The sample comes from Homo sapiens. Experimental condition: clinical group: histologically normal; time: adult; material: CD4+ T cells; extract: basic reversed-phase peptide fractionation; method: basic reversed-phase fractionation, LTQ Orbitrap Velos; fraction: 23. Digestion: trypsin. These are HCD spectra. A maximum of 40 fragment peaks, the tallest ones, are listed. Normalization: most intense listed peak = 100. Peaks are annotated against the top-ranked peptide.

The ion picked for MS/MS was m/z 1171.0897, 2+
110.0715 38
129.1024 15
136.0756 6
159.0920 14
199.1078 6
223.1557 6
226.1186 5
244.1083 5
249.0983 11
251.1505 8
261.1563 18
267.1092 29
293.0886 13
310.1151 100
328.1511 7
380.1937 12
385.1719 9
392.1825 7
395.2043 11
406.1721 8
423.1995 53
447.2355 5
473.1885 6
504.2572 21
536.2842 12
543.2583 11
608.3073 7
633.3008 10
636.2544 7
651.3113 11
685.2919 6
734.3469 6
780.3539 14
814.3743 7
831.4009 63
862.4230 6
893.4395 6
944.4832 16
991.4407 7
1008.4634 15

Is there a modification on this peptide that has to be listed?
Yes: carbamylation on the N-terminus.

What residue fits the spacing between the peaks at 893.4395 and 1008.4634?
The gap comes to 115.0239. The residue that fits is aspartate (D), residue mass 115.0269.

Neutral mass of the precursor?
That works out to 2340.165 Da: (m/z − 1.00728) × 2.

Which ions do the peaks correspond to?
y2 +NK 261.1563 | y3 +W 447.2355 | y4 +G 504.2572 | y5 +E 633.3008 | y6 +T 734.3469 | y7 +P 831.4009 | y8 +L 944.4832 | b2 +(+43.01)-EH 310.1151 | b3 +L 423.1995 | b4 +I 536.2842 | b5 +D 651.3113 | b6 +E 780.3539 | b7 +L 893.4395 | b8 +D 1008.4634 | y1-H2O 129.1024 | y7-NH3 814.3743 | a3 395.2043 | internal-PT 199.1078 | internal-HL-CO 223.1557 | internal-GW 244.1083 | internal-HL 251.1505 | internal-PTE 328.1511 | internal-PTEG 385.1719 | internal-LDY 392.1825 | internal-DELD 473.1885 | internal-PTEGWN 685.2919 | imm H 110.0715 | imm Y 136.0756 | imm W 159.0920

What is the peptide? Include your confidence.
(+43.01)-EHLIDELDYILLPTEGWNK
Confidence in the match: secure, 99%

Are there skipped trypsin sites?
It has none.

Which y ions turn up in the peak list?
y2, y3, y4, y5, y6, y7 and y8.

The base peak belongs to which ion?
m/z 310.1151 = b2; the first 2 residues (EH), charge 1+.